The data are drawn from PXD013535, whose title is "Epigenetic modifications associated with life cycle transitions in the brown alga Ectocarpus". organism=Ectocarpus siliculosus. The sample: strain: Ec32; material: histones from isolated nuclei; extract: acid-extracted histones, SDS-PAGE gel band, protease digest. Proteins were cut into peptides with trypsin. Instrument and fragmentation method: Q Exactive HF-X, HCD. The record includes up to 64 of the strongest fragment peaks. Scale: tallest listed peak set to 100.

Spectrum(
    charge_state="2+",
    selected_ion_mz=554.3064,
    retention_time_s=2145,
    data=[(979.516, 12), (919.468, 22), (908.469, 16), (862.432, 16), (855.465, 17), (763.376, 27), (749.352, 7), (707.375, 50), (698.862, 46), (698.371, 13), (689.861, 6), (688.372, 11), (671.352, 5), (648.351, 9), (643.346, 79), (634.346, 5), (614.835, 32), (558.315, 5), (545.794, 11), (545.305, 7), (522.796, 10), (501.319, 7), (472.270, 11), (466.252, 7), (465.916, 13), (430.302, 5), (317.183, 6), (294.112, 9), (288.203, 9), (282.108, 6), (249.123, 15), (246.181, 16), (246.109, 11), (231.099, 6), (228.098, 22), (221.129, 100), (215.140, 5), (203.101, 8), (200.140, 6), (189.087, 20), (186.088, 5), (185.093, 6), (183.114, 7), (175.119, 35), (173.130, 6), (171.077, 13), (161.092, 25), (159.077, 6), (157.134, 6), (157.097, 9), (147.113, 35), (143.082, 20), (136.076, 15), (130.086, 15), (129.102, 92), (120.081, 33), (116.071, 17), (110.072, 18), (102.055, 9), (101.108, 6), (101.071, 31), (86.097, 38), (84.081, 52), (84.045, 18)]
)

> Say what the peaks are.
- imm. E-H2O, 84.05
- imm. K-NH3, 84.08
- imm. L/I, 86.10
- a1, 101.11
- imm. E, 102.06
- imm. F, 120.08
- y1-H2O, 129.10
- y1-NH3, 130.09
- y1, 147.11
- b2-NH3, 183.11
- b2, 200.14
- y2, 246.18
- y4, 430.30
- prec-H2O++, 545.31
- prec-NH3++, 545.79
- b7, 749.35
- b8, 862.43
- y8, 908.47
- y9, 979.52

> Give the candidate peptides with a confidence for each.
1) KASFEDAIVK: very high, 99%
Probable second peptide in the scan: STGVDM[Oxidation]NVLR/2 at m/z 554.28, with y1 175.12, b2 189.09, b3 246.11, y2 288.20, y5 648.35, y6 763.38, y8 919.47